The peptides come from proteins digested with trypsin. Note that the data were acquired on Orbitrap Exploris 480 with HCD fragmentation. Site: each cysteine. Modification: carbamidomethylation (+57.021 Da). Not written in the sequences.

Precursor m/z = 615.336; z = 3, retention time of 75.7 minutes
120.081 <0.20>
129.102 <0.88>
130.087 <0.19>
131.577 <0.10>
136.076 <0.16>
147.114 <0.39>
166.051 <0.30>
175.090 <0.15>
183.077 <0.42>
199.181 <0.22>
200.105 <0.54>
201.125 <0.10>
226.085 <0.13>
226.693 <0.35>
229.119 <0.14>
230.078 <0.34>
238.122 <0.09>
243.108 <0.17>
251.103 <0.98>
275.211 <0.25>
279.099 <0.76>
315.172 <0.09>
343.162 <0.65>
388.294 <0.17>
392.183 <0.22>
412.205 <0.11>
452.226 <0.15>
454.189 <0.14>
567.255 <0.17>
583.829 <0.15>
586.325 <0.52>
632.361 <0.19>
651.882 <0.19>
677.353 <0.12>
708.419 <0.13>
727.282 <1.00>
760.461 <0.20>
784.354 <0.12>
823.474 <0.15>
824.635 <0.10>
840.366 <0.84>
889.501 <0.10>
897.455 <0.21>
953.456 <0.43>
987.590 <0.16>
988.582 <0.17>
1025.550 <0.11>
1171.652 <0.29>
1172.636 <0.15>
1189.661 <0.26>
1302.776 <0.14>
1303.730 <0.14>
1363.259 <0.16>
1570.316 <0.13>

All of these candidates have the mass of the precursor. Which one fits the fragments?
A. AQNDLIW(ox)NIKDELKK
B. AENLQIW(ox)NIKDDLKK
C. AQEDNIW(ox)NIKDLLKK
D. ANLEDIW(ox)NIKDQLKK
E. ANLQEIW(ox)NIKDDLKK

Pick A, AQNDLIW(ox)NIKDELKK.

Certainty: probable
Ions assigned:
129.102 → y1-H2O
343.162 → int(NDL)
200.105 → b2
586.325 → y9-H2O^2
953.456 → b8-H2O
183.077 → b2-NH3
147.114 → y1
1171.652 → y9-H2O
1189.661 → y9
275.211 → y2
760.461 → y6
130.087 → y1-NH3
632.361 → y5
651.882 → y10^2
388.294 → y3
987.590 → y8
1172.636 → y9-NH3
1302.776 → y10
708.419 → y11^2